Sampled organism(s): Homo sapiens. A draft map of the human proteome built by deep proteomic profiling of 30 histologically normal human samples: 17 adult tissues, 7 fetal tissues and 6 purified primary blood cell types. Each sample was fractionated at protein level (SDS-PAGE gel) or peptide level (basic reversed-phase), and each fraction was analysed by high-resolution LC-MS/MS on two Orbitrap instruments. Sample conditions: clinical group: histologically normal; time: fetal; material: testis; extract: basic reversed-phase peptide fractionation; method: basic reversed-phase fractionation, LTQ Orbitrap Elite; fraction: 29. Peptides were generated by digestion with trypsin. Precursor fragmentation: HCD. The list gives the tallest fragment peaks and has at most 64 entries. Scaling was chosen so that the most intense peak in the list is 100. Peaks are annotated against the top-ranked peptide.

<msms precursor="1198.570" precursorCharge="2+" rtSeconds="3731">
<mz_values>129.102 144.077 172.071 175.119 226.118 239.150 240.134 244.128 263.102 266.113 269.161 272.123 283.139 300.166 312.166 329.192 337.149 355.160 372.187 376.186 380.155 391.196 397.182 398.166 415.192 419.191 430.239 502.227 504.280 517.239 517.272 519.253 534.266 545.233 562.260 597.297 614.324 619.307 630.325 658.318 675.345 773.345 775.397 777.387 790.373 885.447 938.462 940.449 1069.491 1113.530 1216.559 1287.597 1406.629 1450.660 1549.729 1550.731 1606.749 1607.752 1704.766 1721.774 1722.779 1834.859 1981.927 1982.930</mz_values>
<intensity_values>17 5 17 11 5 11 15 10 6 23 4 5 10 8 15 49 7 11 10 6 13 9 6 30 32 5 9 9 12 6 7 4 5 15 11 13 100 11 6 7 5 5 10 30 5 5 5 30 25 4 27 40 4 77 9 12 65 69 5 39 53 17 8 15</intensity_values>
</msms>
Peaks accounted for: {"y1": 175.119, "y3": 329.192, "y4": 430.239, "y5": 517.272, "y6": 614.324, "y7": 777.387, "y8": 940.449, "y9": 1069.491, "y10": 1216.559, "y11": 1287.597, "y12": 1450.660, "y13": 1549.729, "y14": 1606.749, "y15": 1721.774, "y16": 1834.859, "y17": 1981.927, "b1": 172.071, "b2": 300.166, "b3": 415.192, "b4": 562.260, "b5": 675.345, "b6": 790.373, "y3-NH3": 312.166, "y6-NH3": 597.297, "b2-NH3": 283.139, "b3-H2O": 397.182, "b3-NH3": 398.166, "b4-NH3": 545.233, "b5-NH3": 658.318, "b6-NH3": 773.345, "a1": 144.077, "a4": 534.266, "int KD": 244.128, "int DF": 263.102, "int DGV": 272.123, "int DFL": 376.186, "int KDF": 391.196, "int KDFL": 504.280, "y13 M+1": 1550.731, "y14 M+1": 1607.752, "y15 M+1": 1722.779, "y17 M+1": 1982.930}
Proposed peptides:
- (carb)-QKDFLDGVYAFEYYPSTPGR | 98%
Backbone bonds with an ion: 18 of 19
From protein: Filamin-B (FLNB, O75369)
Residues: 503-522
Organism: Homo sapiens
Observed mass: 2395.125 Da
Order taken from the database: P18-G19